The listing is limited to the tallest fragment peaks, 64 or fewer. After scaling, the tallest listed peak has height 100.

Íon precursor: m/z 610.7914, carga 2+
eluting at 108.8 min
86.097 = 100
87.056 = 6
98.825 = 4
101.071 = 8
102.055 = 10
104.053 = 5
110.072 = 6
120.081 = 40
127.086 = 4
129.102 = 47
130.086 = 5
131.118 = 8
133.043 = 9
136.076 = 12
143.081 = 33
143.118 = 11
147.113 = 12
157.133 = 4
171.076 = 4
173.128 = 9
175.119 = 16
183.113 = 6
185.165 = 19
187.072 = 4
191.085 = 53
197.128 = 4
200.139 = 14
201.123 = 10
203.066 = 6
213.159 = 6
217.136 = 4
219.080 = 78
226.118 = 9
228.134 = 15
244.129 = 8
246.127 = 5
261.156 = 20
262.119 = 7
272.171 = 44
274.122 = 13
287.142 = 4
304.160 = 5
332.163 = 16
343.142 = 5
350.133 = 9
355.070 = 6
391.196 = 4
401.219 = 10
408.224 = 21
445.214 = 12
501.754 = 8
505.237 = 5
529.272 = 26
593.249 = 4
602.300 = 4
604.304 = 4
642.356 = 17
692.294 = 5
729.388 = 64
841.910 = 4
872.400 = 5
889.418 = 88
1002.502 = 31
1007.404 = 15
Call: SMIC(cam)SIQEPR (confidence 0.99)
Calculated monoisotopic mass: 1219.5689 Da
Mass error: -0.6 ppm
Matched intensity: 60%
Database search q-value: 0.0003
Cleavage: one end was not made by the enzyme
Residues the ladder does not order: S1-M2, Q7-E8
Peaks accounted for:
86.10,L/I immonium
101.07,Q immonium
102.06,E immonium
104.05,M immonium
133.04,C(cam) immonium
173.13,int. SI-CO
175.12,y1
183.11,int. SI-H2O
191.09,a2
201.12,int. SI
219.08,b2
246.13,int. IC(cam)-CO
272.17,y2
274.12,int. IC(cam)
332.16,b3
445.21,y7++
501.75,y8++
529.27,y4
642.36,y5
729.39,y6
872.40,y7-NH3
889.42,y7
1002.50,y8

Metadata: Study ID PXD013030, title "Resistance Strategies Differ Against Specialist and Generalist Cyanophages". Sample conditions: organism: Synechococcus; treatment: cyanophage infection. Digestion enzyme: trypsin. Spectra were recorded on Q Exactive using HCD fragmentation.